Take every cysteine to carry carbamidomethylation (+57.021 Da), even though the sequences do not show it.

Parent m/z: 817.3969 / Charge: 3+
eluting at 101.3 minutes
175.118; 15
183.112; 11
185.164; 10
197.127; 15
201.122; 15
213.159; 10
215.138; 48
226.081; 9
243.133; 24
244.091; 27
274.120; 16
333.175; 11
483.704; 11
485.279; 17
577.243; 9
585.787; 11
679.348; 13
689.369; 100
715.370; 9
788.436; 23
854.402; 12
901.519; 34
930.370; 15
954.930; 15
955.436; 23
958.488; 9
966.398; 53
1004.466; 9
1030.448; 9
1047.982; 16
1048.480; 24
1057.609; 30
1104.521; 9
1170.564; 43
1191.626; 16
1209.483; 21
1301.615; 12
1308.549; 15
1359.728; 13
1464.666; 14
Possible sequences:
* ELLSVEDTVYMPDKDTEPVNR 0.99
Elemental formula: C105H168N26O39S
Theoretical neutral mass: 2449.1683 Da
Precursor mass error: +0.2 ppm
Share of listed intensity explained: 37%
Bonds covered: 11 of 20
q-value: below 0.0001
Precursor neutral mass: 2449.169 Da
Order not fixed by the main ion series: E1-L2, E6-V9, P12-D13, K14-D15, T16-E17, P18-N20
Fragment ions: 175.12 y_1, 215.14 a_2, 243.13 b_2, 485.28 y_4, 585.79 y_10(2+), 715.37 y_6, 954.93 y_16(2+), 955.44 y_16(2+) 13C, 958.49 y_8, 1004.47 y_17(2+), 1047.98 y_18(2+), 1048.48 y_18(2+) 13C, 1104.52 y_19(2+), 1170.56 y_10, 1301.62 y_11, 1464.67 y_12
Probable co-eluting peptide: LCSSQGVLVPGGFGVR, charge 2, m/z 816.93; its peaks: 274.12 b_2, 689.37 y_7, 788.44 y_8, 901.52 y_9, 1057.61 y_11, 1359.73 y_14

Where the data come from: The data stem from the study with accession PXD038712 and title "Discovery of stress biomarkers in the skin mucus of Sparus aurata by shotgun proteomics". The analysed material came from Sparus aurata. The sample: material: skin mucus; treatment: hypoxia. The proteins underwent trypsin digestion. Mass spectrometer used: Q Exactive.